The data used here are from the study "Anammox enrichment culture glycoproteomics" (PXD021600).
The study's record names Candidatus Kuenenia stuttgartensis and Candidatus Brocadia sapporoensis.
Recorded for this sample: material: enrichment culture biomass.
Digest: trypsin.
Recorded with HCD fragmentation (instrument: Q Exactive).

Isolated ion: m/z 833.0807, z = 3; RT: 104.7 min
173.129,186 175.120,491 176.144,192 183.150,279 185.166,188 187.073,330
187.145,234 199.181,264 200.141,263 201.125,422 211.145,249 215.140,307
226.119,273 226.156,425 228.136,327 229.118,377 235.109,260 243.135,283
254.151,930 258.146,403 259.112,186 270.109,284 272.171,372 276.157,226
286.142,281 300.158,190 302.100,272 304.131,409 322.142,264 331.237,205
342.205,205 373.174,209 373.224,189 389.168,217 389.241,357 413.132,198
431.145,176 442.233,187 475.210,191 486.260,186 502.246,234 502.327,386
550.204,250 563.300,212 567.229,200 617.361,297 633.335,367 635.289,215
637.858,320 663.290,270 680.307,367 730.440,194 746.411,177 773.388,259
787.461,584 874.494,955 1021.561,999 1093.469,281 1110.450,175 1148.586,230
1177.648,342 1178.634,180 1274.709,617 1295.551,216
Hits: {"ASYMNIEGEDLPGVFSGIDLLEK": 0.99}
Monoisotopic mass: 2496.2094 Da | Precursor mass error: +4.3 ppm | Intensity explained: 50% | Backbone bonds with an ion: 14 of 22 | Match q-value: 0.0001 | Observed mass: 2496.220 Da | Order not shown by the fragments: A1-Y3, M4-N5, E7-D10, G13-V14, E22-K23
Identified fragments: int. PGV at 254.151, y2-H2O at 258.146, y2 at 276.157, int. GID at 286.142, int. IEG at 300.158, int. GED at 302.100, b3-H2O at 304.131, b3 at 322.142, int. IDL at 342.205, int. SGID at 373.174, y3 at 389.241, int. EGED at 431.145, y4 at 502.327, b5-NH3 at 550.204, b5 at 567.229, y5 at 617.361, y12 2+ at 637.858, b6-NH3 at 663.290, b6 at 680.307, y6 at 730.440, y7 at 787.461, y8 at 874.494, y9 at 1021.561, b10 at 1110.450, y11 at 1177.648, y12 at 1274.709